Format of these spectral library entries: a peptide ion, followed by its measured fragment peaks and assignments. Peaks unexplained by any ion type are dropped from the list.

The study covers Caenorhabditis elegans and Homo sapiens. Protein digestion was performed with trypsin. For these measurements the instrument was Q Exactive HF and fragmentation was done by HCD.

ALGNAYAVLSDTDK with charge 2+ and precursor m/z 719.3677
129.103:345 <y1-H2O>
130.087:181 <y1-NH3>
136.076:372 <imm(Y)>
147.113:350 <y1>
157.134:999 <a2>
171.113:134 <int. LG>
172.072:198 <int. GN>
173.129:88 <int. LS-CO>
185.129:509 <b2>
186.087:84 <int. NA>
201.124:133 <int. LS>
235.108:155 <int. AY>
242.150:191 <b3>
243.109:277 <int. GNA>
262.140:107 <y2>
285.157:113 <int. LGN>
306.145:111 <int. AYA>
334.178:108 <int. YAV>
339.167:111 <b4-NH3>
356.194:149 <b4>
363.189:231 <y3>
410.204:111 <b5-NH3>
427.231:138 <b5>
478.214:195 <y4>
565.247:412 <y5>
678.331:486 <y6>
777.402:360 <y7>
848.438:542 <y8>
1011.500:506 <y9>
1082.537:181 <y10>
1253.598:229 <y12>
Probability correct: 0.99